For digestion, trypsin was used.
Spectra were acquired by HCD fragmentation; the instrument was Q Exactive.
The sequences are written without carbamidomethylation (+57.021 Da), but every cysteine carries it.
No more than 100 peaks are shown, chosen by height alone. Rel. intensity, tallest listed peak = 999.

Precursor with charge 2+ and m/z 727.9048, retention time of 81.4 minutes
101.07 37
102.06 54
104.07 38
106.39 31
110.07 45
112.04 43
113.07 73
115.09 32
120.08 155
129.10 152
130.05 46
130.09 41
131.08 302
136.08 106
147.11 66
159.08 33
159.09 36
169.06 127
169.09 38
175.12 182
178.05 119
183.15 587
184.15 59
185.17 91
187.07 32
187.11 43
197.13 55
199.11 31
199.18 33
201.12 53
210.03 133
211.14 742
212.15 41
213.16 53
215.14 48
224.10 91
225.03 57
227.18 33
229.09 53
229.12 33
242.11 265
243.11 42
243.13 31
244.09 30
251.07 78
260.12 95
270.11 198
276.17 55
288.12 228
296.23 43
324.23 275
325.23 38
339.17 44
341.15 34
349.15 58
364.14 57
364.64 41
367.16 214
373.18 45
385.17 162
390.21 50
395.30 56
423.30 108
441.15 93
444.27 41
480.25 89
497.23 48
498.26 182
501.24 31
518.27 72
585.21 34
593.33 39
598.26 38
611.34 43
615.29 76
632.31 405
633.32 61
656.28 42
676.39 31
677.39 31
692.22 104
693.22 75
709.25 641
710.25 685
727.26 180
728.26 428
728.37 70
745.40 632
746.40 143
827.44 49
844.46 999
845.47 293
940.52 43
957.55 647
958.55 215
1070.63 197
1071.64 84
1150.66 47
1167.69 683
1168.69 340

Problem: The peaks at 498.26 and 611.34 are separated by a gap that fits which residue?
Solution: gap=113.08; residue=leucine or isoleucine (L/I); residue mass=113.08

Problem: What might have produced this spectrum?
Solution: [+42.0106]-SGTPLIVLNQNTR
Assignment confidence: firm, 99%

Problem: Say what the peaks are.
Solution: 175.12 -> y1, 276.17 -> y2, 390.21 -> y3, 518.27 -> y4, 632.31 -> y5, 745.40 -> y6, 844.46 -> y7, 957.55 -> y8, 1070.63 -> y9, 1167.69 -> y10, 130.05 -> b1, 187.07 -> b2, 288.12 -> b3, 385.17 -> b4, 498.26 -> b5, 611.34 -> b6, 373.18 -> y3-NH3, 501.24 -> y4-NH3, 615.29 -> y5-NH3, 827.44 -> y7-NH3, 940.52 -> y8-NH3, 1150.66 -> y10-NH3, 169.06 -> b2-H2O, 270.11 -> b3-H2O, 367.16 -> b4-H2O, 480.25 -> b5-H2O, 593.33 -> b6-H2O, 102.06 -> a1, 159.08 -> a2, 260.12 -> a3, 183.15 -> internal PL-CO, 185.17 -> internal IV-CO, 199.11 -> internal TP, 199.18 -> internal LI-CO, 211.14 -> internal PL, 213.16 -> internal IV, 227.18 -> internal LI, 243.11 -> internal NQ, 324.23 -> internal PLI, 423.30 -> internal PLIV, 101.07 -> imm Q, 184.15 -> internal PL-CO isotope, 212.15 -> internal PL isotope, 325.23 -> internal PLI isotope, 633.32 -> y5 isotope, 746.40 -> y6 isotope, 845.47 -> y7 isotope, 958.55 -> y8 isotope, 1071.64 -> y9 isotope, 1168.69 -> y10 isotope

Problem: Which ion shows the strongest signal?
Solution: The signal at m/z 844.46 is annotated y7: the last 7 residues (VLNQNTR), charge 1+.